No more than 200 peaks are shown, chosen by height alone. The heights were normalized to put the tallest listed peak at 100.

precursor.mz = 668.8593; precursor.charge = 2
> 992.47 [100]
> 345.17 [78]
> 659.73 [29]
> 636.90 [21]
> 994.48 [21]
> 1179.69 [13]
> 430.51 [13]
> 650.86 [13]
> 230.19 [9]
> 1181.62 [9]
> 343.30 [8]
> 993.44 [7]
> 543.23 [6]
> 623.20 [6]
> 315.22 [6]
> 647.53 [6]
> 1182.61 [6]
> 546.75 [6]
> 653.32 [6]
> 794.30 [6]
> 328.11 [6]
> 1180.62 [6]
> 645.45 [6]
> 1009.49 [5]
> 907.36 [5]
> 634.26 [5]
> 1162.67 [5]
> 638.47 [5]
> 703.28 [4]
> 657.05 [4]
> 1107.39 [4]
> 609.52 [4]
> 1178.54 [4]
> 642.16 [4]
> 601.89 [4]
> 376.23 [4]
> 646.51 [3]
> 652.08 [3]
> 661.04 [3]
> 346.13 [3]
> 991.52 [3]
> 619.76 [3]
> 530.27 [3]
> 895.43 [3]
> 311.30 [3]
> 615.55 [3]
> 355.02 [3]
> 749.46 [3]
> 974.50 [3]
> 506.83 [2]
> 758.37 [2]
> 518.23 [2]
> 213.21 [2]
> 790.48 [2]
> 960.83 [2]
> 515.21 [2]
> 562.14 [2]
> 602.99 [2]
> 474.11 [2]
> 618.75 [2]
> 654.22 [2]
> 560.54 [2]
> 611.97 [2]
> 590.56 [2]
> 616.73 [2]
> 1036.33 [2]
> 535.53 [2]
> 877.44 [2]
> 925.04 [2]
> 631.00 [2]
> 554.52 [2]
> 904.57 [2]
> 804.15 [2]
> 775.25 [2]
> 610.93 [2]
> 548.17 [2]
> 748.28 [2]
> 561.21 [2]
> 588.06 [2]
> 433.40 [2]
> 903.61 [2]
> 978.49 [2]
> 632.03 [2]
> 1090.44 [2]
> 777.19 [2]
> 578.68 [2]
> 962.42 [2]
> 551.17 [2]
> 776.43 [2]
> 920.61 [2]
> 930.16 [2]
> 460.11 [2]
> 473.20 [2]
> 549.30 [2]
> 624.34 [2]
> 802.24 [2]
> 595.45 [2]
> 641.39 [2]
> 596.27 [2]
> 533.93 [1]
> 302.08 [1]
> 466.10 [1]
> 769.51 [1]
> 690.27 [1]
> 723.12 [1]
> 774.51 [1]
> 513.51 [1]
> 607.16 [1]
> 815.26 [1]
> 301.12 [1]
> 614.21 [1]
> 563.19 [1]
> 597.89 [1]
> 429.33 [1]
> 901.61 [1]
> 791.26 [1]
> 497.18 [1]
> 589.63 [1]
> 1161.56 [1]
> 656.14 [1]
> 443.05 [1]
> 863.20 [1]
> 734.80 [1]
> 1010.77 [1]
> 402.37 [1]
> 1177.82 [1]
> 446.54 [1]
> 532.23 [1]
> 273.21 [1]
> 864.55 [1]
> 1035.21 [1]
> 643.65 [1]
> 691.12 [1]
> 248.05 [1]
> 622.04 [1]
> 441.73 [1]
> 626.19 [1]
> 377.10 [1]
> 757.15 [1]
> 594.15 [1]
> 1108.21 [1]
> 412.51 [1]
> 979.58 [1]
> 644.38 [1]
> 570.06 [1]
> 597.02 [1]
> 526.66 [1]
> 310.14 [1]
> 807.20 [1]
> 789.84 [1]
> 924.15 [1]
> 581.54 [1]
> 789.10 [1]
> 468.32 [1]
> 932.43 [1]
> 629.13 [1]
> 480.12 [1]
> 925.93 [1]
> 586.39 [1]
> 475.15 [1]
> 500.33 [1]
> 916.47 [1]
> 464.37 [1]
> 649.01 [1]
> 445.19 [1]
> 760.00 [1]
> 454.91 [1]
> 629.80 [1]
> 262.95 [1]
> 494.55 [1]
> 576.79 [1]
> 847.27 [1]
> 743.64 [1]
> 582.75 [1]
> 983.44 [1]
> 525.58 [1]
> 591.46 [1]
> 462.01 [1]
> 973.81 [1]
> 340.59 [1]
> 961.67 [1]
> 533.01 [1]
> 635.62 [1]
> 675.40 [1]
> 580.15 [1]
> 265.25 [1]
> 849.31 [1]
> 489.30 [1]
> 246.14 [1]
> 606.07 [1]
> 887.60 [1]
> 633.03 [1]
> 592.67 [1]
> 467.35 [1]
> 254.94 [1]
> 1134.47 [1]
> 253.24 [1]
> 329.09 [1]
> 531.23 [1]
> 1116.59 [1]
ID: [TMT6plex]-ISIC[Carbamidomethyl]SSDK[Acetyl]R
Reliability: 0.99
Lower-ranked matches: none found
Modified residues: a TMT 6/10/11-plex tag on the N-terminus, carbamidomethylation on C4 and acetylation on K8 | Chemical formula: C52[13C]4H98N15[15N]O19S | Calculated mass: 1335.7019 Da | Precursor error: +1.6 ppm | Species: Homo sapiens | Order not shown by the fragments: S6-D7
Matched peaks:
315.22  a1
343.30  b1
345.17  y2
530.27  y4-NH3
531.23  y4-NH3 isotope
634.26  y5
659.73  prec-H2O++
703.28  b4
790.48  b5
794.30  y6
907.36  y7
974.50  b7-H2O
992.47  b7
993.44  b7 isotope
994.48  y8
1162.67  b8

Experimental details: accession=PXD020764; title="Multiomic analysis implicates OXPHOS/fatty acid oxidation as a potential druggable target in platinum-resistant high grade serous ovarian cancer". The sample was obtained from Homo sapiens. Paired high grade serous ovarian cancer cell lines taken from three patients before and after acquiring platinum resistance were treated with carboplatin (8 and 24 hours) or vehicle, in biological triplicate, and profiled by multiomics to find pathways linked to resistance. These runs are the acetylome of the cell lines, multiplexed as six TMT-10plex groups, each with a pooled bridge channel. The sample: material: cells; health: high grade serous ovarian cancer; extract: acetyl-lysine peptide enrichment (acetylome); multiplexed conditions: cell line pairs (platinum-sensitive and resistant), carboplatin 8 h, 24 h or vehicle, plus bridge channel. Digestion: trypsin. Instrument: Orbitrap Fusion (fragmentation by CID). Low-resolution MS/MS; allow 0.5 m/z on fragment masses.